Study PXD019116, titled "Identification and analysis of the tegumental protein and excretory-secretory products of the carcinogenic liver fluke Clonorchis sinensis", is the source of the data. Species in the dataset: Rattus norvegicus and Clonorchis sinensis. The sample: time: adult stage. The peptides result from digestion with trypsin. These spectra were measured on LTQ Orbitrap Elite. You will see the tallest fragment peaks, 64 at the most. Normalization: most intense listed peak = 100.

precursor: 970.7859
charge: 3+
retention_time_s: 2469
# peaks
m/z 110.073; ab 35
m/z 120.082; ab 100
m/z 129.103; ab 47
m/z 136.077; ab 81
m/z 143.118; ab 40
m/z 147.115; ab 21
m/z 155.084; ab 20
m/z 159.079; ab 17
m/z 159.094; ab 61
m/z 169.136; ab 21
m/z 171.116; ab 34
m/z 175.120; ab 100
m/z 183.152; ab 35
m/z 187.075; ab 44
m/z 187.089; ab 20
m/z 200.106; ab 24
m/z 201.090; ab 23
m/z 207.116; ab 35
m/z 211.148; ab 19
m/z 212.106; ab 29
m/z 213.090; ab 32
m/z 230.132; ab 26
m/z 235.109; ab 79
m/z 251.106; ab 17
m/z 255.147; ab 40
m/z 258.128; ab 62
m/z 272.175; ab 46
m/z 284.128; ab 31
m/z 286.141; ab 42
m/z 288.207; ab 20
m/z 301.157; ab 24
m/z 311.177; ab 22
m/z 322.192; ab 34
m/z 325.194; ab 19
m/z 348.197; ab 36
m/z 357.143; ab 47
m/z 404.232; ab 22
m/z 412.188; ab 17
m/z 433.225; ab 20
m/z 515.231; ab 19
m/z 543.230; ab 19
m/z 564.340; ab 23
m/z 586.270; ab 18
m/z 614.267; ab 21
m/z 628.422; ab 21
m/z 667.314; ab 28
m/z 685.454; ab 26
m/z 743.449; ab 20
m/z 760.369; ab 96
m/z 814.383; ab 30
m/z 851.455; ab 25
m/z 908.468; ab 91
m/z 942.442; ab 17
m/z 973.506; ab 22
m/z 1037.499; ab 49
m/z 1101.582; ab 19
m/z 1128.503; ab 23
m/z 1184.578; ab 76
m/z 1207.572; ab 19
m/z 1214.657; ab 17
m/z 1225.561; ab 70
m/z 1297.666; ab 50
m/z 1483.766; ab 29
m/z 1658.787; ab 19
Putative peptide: GIDYEYRPVNMFAEPGEQFSEEFR, 0.90
PTMs: none
Theoretical neutral mass: 2909.2967 Da
Intensity explained: 31%
Protein match: maleylacetoacetate isomerase (CSKR_111419, A0A8T1LXU6)
Protein positions: 26-49
Protein's organism: Clonorchis sinensis
Precursor neutral mass: 2909.336 Da
Residues whose order the peaks leave open: G1-I2, Y4-N10, M11-E14, G16-E17, S20-E22
Annotated peaks: 120.082 [immonium F], 136.077 [immonium Y], 143.118 [a2], 171.116 [b2], 175.120 [y1], 284.128 [internal EPG], 286.141 [b3], 311.177 [internal PVN], 322.192 [y2], 412.188 [internal PGEQ], 433.225 [y3-18], 667.314 [y5], 814.383 [y6], 942.442 [y7], 1128.503 [y9], 1207.572 [b10], 1225.561 [y10]